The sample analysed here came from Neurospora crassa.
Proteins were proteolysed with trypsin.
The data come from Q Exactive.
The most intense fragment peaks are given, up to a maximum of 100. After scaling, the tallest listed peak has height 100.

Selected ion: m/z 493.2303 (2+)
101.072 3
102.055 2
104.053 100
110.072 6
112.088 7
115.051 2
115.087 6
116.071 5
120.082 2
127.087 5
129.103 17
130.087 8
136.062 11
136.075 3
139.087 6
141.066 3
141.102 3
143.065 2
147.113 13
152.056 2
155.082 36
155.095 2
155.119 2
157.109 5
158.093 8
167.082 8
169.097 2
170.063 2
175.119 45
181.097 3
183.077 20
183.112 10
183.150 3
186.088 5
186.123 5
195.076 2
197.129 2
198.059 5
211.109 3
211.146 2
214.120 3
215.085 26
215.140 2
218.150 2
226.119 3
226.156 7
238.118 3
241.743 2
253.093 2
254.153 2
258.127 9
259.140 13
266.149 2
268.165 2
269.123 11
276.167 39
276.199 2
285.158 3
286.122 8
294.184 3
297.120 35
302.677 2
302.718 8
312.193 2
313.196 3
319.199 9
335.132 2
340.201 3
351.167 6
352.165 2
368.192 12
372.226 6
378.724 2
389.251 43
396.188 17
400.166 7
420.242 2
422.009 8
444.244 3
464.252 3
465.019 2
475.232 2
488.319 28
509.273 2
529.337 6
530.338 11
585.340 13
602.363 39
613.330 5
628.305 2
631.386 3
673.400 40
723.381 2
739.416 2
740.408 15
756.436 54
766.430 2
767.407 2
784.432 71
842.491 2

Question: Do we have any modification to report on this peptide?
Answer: Yes (phosphorylation on T2).

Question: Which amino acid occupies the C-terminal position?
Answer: Arginine, R.

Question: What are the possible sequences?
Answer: MT(ph)ANVITR
Conf.: very high

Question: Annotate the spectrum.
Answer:
104.05 → imm. M
112.09 → imm. R-NH3
157.11 → y(1)-H2O
158.09 → y(1)-NH3
175.12 → y(1)
186.09 → AN internal
186.12 → NV-CO internal
197.13 → IT-H2O internal
214.12 → NV internal
215.09 → b(2)-H3PO4
215.14 → IT internal
259.14 → y(2)-NH3
276.17 → y(2)
285.16 → ANV internal
286.12 → b(3)-H3PO4
372.23 → y(3)-NH3
378.72 → y(7)-H3PO4²⁺
389.25 → y(3)
400.17 → b(4)-H3PO4
444.24 → precursor-H3PO4²⁺
488.32 → y(4)
585.34 → y(5)-NH3
602.36 → y(5)
673.40 → y(6)
756.44 → y(7)-H3PO4

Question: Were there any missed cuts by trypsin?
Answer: No missed sites.